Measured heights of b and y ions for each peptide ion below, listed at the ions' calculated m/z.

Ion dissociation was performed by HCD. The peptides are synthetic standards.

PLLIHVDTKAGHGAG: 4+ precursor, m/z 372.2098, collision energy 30
147.076,230 = y2 / 204.098,50 = y3 / 211.144,640 = b2 / 287.689,460 = b5(2+) / 299.159,170 = y7(2+) / 324.228,640 = b3 / 337.223,70 = b6(2+) / 339.875,30 = b9(3+) /
341.157,240 = y4 / 349.683,510 = y8(2+) / 350.509,80 = y11(3+) / 388.204,30 = y12(3+) / 394.737,1000 = b7(2+) / 398.178,240 = y5 / 407.196,90 = y9(2+) / 425.898,30 = y13(3+) /
428.247,110 = b12(3+) / 437.312,190 = b4 / 445.261,60 = b8(2+) / 447.254,170 = b13(3+) / 456.730,70 = y10(2+) / 463.593,30 = y14(3+) / 469.215,830 = y6 / 525.260,490 = y11(2+) /
574.371,190 = b5 / 581.802,120 = y12(2+) / 597.310,130 = y7 / 638.344,60 = y13(2+) / 673.440,20 = b6 / 698.358,90 = y8 / 788.466,40 = b7 / 813.385,200 = y9 /
912.453,160 = y10

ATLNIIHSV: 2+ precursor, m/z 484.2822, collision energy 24
118.086,30 = y1 / 173.092,540 = b2 / 205.118,90 = y2 / 228.134,130 = y4(2+) / 286.176,20 = b3 / 342.177,340 = y3 / 398.240,420 = y7(2+) / 400.219,150 = b4 /
425.743,30 = b8(2+) / 448.764,160 = y8(2+) / 455.261,570 = y4 / 513.303,150 = b5 / 568.345,330 = y5 / 626.387,20 = b6 / 682.388,1000 = y6 / 763.446,50 = b7 /
795.472,970 = y7 / 896.520,60 = y8

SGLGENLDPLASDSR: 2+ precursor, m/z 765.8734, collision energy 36
145.061,10 = b2 / 175.119,40 = y1 / 258.145,40 = b3 / 262.151,290 = y2 / 315.166,30 = b4 / 373.196,20 = y7(2+) / 377.178,20 = y3 / 444.209,30 = b5 /
464.210,70 = y4 / 535.247,80 = y5 / 558.252,10 = b6 / 648.331,30 = y6 / 671.336,20 = b7 / 745.384,1000 = y7 / 860.411,180 = y8 / 973.495,70 = y9 /
1087.538,90 = y10 / 1216.580,20 = y11 / 1273.602,60 = y12

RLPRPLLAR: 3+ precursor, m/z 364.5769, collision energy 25
175.119,220 = y1 / 180.124,10 = y3(2+) / 246.156,90 = y2 / 262.177,750 = b4(2+) / 270.192,210 = b2 / 285.192,200 = y5(2+) / 359.240,1000 = y3 / 367.245,90 = b3 /
411.769,400 = y7(2+) / 423.787,170 = b7(2+) / 459.306,300 = b8(2+) / 468.311,490 = y8(2+) / 472.324,110 = y4 / 569.377,710 = y5

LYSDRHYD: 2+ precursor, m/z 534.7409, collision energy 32
277.155,80 = b2 / 297.108,140 = y2 / 386.690,50 = b6(2+) / 396.667,60 = y6(2+) / 434.167,50 = y3 / 478.199,190 = y7(2+) / 590.268,130 = y4 / 635.315,80 = b5 /
705.295,100 = y5 / 772.374,180 = b6 / 792.327,1000 = y6 / 955.390,530 = y7

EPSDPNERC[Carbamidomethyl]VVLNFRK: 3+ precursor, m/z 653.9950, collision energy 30
339.208,30 = y5(2+) / 388.742,30 = y6(2+) / 450.282,20 = y3 / 564.325,100 = y4 / 596.343,40 = y9(2+) / 660.864,60 = y10(2+) / 677.409,210 = y5 / 717.885,70 = y11(2+) /
766.412,1000 = y12(2+) / 776.478,150 = y6 / 823.925,60 = y13(2+) / 867.441,190 = y14(2+) / 875.546,30 = y7 / 1035.577,20 = y8